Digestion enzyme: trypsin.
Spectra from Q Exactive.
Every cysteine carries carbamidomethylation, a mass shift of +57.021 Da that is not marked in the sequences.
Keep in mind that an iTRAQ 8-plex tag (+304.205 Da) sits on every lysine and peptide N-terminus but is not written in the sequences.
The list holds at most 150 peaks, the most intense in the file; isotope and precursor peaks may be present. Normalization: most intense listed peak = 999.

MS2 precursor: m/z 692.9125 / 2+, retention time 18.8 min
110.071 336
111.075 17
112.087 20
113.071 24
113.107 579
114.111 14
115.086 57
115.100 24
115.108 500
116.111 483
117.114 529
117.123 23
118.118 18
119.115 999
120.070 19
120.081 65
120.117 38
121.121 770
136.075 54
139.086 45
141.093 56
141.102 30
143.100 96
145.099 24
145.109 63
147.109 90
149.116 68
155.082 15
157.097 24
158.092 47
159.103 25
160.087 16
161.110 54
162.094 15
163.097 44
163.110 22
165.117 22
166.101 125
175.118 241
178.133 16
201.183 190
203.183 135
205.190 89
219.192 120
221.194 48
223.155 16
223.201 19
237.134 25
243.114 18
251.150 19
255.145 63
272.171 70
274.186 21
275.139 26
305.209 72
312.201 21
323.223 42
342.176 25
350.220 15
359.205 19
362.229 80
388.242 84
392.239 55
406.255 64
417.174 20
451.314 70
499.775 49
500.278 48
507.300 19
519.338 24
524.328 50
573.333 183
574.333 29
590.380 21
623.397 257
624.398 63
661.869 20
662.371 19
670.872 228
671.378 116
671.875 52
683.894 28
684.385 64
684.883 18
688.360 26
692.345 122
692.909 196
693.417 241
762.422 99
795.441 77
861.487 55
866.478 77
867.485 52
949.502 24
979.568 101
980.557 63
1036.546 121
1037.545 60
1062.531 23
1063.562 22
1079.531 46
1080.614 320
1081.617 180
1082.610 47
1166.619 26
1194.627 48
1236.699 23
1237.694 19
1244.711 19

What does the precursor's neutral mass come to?
M = (m/z − 1.00728) × 2 = 1383.810 Da.

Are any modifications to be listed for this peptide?
None.

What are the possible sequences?
TLAGDVHIVR
Estimated probability: 0.99

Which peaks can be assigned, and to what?
175.118 -> y1, 274.186 -> y2, 524.328 -> y4, 623.397 -> y5, 312.201 -> y5++, 795.441 -> y7, 866.478 -> y8, 979.568 -> y9, 406.255 -> b1, 519.338 -> b2, 590.380 -> b3, 762.422 -> b5, 861.487 -> b6, 499.775 -> b7++, 158.092 -> y1-NH3, 507.300 -> y4-NH3, 980.557 -> b7-H2O, 683.894 -> prec-H2O++, 684.385 -> prec-NH3++, 692.909 -> prec++, 110.071 -> immonium H, 112.087 -> immonium R-NH3, 305.209 -> whole tag, 113.107 -> reporter ion, 114.111 -> reporter ion, 115.108 -> reporter ion, 116.111 -> reporter ion, 117.114 -> reporter ion, 117.123 -> reporter ion, 118.118 -> reporter ion, 119.115 -> reporter ion, 120.117 -> reporter ion, 121.121 -> reporter ion, 111.075 -> immonium H iso1, 500.278 -> b7++ iso1, 624.398 -> y5 iso1, 684.883 -> prec-NH3++ iso1, 867.485 -> y8 iso1

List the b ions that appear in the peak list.
b1, b2, b3, b5, b6 and b7.